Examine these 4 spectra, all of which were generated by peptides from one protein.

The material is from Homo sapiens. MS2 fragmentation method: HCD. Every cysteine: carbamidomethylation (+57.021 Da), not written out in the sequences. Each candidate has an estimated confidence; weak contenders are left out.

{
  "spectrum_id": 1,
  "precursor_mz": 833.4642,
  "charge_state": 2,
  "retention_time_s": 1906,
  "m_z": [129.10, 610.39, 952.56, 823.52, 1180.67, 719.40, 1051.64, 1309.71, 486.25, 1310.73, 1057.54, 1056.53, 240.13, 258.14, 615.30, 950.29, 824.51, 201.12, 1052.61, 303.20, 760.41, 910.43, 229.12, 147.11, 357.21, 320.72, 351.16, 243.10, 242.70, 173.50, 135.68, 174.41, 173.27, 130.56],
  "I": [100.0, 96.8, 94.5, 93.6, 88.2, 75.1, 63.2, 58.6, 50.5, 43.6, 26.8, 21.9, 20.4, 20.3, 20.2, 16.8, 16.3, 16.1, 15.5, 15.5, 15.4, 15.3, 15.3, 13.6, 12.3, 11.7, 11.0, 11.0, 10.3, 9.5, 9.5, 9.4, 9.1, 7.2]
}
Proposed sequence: VEKEEVEGRPPIGVK
Confidence: confident
Close rivals: none
Annotation: y1-H2O = 129.10, y1 = 147.11, a2 = 201.12, b2 = 229.12, int EK-H2O = 240.13, int EK = 258.14, y3 = 303.20, b3 = 357.21, b4 = 486.25, y6 = 610.39, b5 = 615.30, y13^2 = 719.40, b14^2 = 760.41, y8 = 823.52, y9 = 952.56, y10 = 1051.64, b9 = 1056.53, b9 iso1 = 1057.54, y11 = 1180.67, y12 = 1309.71

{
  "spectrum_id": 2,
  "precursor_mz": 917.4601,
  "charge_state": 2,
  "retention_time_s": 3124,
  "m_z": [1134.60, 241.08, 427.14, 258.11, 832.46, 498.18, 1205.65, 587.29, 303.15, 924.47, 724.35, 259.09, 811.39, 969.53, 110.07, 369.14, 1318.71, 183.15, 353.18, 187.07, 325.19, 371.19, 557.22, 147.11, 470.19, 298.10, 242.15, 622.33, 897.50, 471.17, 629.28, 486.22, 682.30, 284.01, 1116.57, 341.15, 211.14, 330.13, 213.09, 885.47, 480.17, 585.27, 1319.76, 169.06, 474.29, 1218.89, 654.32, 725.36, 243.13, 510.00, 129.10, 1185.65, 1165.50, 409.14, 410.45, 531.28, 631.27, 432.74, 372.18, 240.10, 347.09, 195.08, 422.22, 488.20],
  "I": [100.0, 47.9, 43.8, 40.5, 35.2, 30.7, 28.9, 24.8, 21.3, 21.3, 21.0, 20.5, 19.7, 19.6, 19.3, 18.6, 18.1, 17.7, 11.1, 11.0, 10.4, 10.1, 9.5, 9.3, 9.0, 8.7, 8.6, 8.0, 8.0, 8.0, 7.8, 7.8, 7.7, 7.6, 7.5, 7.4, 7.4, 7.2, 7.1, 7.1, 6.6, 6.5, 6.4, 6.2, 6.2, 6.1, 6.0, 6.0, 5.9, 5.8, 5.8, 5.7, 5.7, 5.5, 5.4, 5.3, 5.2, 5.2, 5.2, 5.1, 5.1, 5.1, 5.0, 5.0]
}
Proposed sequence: EEEGALAPLLSHGQVHF
Confidence: confident
Close rivals: none
Annotation: Imm-H = 110.07, int EG-H2O = 169.06, int PL-CO = 183.15, int EG = 187.07, int PL = 211.14, int EGA-H2O = 240.10, b2-H2O = 241.08, int GAL = 242.15, int EGA = 258.11, b2 = 259.09, y2 = 303.15, int EGAL = 371.19, int HGQV = 422.22, b4-H2O = 427.14, b5-H2O = 498.18, y5 = 587.29, b6 = 629.28, b7-H2O = 682.30, y6 = 724.35, y7 = 811.39, y8 = 924.47, y10 = 1134.60, y11 = 1205.65, y12 = 1318.71

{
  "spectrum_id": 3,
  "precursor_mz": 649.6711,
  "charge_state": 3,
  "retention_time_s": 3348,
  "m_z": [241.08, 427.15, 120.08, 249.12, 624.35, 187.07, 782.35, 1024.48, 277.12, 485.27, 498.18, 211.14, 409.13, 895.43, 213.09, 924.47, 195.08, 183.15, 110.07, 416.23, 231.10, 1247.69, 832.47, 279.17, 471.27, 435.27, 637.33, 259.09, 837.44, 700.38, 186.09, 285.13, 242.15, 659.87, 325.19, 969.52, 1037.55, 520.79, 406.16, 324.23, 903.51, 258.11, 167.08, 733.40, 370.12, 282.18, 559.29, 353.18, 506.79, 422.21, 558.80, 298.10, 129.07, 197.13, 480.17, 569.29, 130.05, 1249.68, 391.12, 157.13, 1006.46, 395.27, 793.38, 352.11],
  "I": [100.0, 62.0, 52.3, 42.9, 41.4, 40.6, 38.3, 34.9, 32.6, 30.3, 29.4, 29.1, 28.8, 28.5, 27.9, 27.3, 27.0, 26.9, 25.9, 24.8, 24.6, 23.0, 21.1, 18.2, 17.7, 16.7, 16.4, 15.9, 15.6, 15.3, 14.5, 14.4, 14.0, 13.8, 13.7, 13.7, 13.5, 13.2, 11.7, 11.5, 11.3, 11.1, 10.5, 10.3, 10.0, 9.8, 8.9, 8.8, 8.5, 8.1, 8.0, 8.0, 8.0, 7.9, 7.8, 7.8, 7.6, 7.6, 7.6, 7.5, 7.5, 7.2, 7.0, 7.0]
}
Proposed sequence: EEEGALAPLLSHGQVHFL
Confidence: confident
Close rivals: none
Annotation: Imm-H = 110.07, Imm-F = 120.08, int GA = 129.07, int PL-CO = 183.15, int EG = 187.07, int PL = 211.14, a2 = 231.10, b2-H2O = 241.08, int GAL = 242.15, int EGA = 258.11, b2 = 259.09, y2 = 279.17, int LAP = 282.18, int HF = 285.13, int PLL = 324.23, b3-H2O = 370.12, int LAPL = 395.27, y3 = 416.23, int HGQV = 422.21, b4-H2O = 427.15, b5-H2O = 498.18, y11^2 = 624.35, y12^2 = 659.87, y6 = 700.38, y7 = 837.44, y8 = 924.47, y9 = 1037.55, y11 = 1247.69

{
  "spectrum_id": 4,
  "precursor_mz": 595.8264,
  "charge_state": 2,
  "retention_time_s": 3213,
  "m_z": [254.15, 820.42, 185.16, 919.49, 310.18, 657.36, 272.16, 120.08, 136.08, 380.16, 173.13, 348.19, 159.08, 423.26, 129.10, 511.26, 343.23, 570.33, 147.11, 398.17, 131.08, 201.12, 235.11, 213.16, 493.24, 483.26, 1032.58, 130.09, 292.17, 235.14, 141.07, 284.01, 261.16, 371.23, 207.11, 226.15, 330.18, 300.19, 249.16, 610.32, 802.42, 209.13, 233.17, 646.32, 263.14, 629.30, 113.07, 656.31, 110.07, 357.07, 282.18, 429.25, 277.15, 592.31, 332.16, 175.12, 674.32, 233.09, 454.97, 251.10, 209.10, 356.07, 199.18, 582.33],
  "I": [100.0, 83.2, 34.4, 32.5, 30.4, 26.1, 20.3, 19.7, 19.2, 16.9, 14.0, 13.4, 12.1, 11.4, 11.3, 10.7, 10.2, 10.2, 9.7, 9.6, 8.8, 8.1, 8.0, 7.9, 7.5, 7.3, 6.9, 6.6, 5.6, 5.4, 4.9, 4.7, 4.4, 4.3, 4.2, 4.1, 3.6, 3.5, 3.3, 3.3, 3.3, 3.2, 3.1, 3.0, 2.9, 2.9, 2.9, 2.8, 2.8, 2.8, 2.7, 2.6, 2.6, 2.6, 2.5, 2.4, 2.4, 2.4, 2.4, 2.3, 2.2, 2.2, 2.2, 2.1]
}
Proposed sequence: ASLVYSFLYK
Confidence: confident
Close rivals: none
Annotation: Imm-F = 120.08, y1-H2O = 129.10, y1-NH3 = 130.09, a2 = 131.08, Imm-Y = 136.08, b2-H2O = 141.07, y1 = 147.11, b2 = 159.08, int SL-CO = 173.13, int LV-CO = 185.16, int SL = 201.12, int SF-CO = 207.11, int LV = 213.16, int YS-H2O = 233.09, int FL-CO = 233.17, int SF = 235.11, int VY-CO = 235.14, int LY-CO = 249.16, int YS = 251.10, b3-H2O = 254.15, int FL = 261.16, int VY = 263.14, b3 = 272.16, int LY = 277.15, int SLV-H2O = 282.18, y2-H2O = 292.17, int SLV = 300.19, y2 = 310.18, int SFL-H2O = 330.18, a4 = 343.23, int SFL = 348.19, b4 = 371.23, int YSF-H2O = 380.16, int YSF = 398.17, y3 = 423.26, int YSFL = 511.26, y4 = 570.33, y5 = 657.36, y6-H2O = 802.42, y6 = 820.42, y7 = 919.49, y8 = 1032.58

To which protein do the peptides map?
AP-1 complex subunit mu-2 (AP1M2, Q9Y6Q5).

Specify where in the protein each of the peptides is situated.
EEEGALAPLLSHGQVHF (41-57), EEEGALAPLLSHGQVHFL (41-58), ASLVYSFLYK (77-86), VEKEEVEGRPPIGVK (365-379).

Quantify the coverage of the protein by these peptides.
They cover 10% of the protein, 43 of its 423 residues.